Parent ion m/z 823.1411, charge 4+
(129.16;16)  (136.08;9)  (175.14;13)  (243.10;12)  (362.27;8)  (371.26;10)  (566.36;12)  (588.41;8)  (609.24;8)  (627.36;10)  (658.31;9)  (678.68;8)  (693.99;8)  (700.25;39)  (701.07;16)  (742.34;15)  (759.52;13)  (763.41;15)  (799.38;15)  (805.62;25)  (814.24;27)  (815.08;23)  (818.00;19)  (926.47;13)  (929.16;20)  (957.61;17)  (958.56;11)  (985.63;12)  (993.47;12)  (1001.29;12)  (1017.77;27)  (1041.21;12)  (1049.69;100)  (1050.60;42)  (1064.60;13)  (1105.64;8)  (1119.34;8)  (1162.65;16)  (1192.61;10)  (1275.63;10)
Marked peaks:
658.31 y6
929.16 y16^2
957.61 y17^2 +G
1001.29 y18^2 +S
1049.69 y19^2 +P
627.36 b6
993.47 b10
1064.60 b11 +A
1192.61 b12 +Q
129.16 y1-H2O
609.24 b6-H2O
700.25 y19^3 or y12^2
136.08 imm Y
Sequences that fit:
#1 EKGPSQPPTAAQPSGPVNM[+15.9949]EETRPEGGYFSK (prob. 0.90)
Modified residues: oxidation on M19 | Theoretical neutral mass: 3288.5357 Da | Intensity explained: 41% | Bonds covered: 8 of 30 | Source protein: PALM2-AKAP2 fusion protein (Pakap, O54931) | Residues: 869-899 | Species: Mus musculus

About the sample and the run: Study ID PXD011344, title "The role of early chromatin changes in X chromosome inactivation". The biological source of the sample is Mus musculus. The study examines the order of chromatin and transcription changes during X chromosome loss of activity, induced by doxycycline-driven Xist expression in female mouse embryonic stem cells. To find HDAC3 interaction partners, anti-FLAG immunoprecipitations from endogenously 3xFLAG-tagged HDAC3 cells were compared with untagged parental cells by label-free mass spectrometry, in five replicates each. Sample details: strain: TX1072 female embryonic stem cell line or derived clone; material: embryonic stem cell nuclear extract; extract: anti-FLAG immunoprecipitation, on-bead digest. Cleaved with trypsin. Spectra from Orbitrap Fusion, fragmentation method HCD. Fragments were measured at unit resolution, so match them within 0.5 m/z.